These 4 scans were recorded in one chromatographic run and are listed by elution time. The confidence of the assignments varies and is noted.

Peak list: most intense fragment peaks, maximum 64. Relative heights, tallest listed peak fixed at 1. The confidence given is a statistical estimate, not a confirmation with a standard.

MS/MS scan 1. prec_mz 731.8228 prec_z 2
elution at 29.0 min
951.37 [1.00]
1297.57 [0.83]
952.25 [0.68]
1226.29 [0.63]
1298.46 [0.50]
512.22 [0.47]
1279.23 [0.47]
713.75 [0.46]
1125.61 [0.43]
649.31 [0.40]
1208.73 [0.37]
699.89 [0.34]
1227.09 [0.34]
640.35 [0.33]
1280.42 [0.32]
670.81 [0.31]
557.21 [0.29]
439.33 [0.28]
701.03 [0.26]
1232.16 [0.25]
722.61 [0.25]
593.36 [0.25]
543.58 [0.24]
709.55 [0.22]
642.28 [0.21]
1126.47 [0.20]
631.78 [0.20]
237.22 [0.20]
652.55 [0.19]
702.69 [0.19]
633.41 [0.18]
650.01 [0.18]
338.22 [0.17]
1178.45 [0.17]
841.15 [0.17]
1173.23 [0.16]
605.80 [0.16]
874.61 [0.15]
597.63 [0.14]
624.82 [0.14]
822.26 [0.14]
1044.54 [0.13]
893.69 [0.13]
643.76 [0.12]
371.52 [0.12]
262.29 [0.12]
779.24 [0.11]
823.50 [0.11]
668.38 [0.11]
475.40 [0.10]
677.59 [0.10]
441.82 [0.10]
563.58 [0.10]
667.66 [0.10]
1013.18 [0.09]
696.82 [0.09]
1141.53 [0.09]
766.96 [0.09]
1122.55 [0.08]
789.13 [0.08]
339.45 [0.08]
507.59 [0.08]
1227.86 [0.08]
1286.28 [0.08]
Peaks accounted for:
237.22 → y2
338.22 → y3
512.22 → y4
649.31 → b12++
822.26 → b8
841.15 → y7
951.37 → b9
952.25 → b9 M+1
1013.18 → y9
1125.61 → b10
1126.47 → b10 M+1
1141.53 → y10
1297.57 → b12
1298.46 → b12 M+1
Peptide call: ALHQGDSLEC[+71.0371]TAM[+15.9949] [0.90]

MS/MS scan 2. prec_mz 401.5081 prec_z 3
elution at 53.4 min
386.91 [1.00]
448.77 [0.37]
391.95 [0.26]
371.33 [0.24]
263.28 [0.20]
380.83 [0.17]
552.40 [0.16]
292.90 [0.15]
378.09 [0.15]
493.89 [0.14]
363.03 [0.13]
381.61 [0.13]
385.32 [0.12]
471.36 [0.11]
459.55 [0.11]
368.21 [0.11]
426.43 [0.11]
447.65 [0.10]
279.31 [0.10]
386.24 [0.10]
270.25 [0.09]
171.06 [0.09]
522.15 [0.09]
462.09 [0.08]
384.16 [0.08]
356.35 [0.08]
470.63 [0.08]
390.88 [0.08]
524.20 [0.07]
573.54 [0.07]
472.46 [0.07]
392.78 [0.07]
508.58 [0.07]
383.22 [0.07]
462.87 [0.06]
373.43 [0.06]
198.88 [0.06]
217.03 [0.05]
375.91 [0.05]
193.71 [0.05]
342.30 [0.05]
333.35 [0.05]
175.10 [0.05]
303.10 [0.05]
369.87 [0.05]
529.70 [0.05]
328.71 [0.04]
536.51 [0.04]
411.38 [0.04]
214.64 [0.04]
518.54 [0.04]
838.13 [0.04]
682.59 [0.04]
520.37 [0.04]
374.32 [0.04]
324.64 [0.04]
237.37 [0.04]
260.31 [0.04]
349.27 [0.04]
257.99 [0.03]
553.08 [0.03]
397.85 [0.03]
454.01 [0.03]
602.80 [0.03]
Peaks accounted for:
260.31 → y4++
Peptide call: EYM(+15.99)ENEKDK picked at isotope +1 [0.30]

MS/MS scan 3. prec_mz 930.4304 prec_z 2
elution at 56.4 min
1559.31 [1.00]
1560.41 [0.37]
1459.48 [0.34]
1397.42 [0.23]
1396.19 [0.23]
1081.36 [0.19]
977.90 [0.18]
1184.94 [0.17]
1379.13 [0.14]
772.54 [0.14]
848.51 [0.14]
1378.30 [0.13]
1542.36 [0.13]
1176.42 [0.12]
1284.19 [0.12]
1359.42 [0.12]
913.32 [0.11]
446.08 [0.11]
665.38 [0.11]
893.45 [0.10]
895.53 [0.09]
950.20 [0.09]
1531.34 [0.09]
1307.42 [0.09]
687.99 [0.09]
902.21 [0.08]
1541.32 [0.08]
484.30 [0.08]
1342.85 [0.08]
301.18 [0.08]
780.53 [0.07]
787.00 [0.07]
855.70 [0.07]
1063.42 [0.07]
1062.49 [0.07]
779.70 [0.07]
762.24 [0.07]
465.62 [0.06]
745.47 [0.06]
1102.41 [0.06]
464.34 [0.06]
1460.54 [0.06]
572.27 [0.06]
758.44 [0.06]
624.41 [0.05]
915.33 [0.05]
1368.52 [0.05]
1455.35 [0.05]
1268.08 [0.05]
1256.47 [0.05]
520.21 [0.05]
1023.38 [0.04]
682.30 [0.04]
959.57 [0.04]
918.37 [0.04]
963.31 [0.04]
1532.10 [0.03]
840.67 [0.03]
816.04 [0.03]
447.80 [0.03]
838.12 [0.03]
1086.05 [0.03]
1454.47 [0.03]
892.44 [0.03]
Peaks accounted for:
301.18 → y3
446.08 → y4-H2O
464.34 → y4
484.30 → b5-H2O
762.24 → y7-NH3
892.44 → y8
950.20 → b8-H2O
1063.42 → b9-H2O
1081.36 → b9
1307.42 → b11-H2O
1368.52 → a12
1378.30 → b12-H2O
1379.13 → b12-H2O M+1
1459.48 → y12
1460.54 → y12 M+1
1541.32 → b13-H2O
1559.31 → b13
1560.41 → b13 M+1
Peptide call: ESAITC[+71.0371]EYLDEAYPGK [0.80]

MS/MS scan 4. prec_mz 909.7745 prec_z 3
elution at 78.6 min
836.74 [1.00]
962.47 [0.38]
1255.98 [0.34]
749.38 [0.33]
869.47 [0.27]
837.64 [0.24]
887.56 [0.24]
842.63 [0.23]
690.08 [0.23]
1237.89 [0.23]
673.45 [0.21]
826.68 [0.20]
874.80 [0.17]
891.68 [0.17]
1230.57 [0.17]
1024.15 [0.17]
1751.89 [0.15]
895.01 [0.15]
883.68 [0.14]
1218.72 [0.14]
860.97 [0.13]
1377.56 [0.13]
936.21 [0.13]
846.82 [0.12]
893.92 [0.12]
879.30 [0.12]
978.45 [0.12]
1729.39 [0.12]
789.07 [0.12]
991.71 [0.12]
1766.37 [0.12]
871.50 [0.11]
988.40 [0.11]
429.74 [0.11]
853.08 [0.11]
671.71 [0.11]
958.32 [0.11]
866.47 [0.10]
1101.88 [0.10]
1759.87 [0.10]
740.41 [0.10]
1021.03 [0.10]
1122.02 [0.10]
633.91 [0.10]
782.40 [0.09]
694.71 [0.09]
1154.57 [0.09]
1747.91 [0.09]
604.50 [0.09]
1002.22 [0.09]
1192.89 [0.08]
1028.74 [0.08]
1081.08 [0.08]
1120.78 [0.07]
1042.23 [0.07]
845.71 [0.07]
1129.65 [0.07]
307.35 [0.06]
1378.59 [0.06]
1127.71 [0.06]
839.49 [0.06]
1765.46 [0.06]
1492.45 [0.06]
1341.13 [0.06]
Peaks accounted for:
673.45 → b6
740.41 → y14-H2O++
749.38 → y14++
871.50 → b8-H2O
883.68 → b16++
962.47 → y9
988.40 → b9
1120.78 → y11
1230.57 → b11
1255.98 → b23++
1377.56 → b12
1378.59 → b12 M+1
1492.45 → b13
Peptide call: MAPPIYTDVLEFDDGTPATM(+15.99)SQIAK [0.90]
Monoisotopic mass: 2726.2819 Da | Bond coverage: 8 of 24

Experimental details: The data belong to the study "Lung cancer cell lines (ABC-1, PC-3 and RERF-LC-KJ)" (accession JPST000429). Sample from Homo sapiens. The sample: strain: RERF-LC-KJ; material: cells; health: lung adenocarcinoma. Cleavage enzyme: trypsin. Instrument: LTQ Orbitrap; fragmentation: CID. The fragment scans are low resolution (about ±0.5 m/z).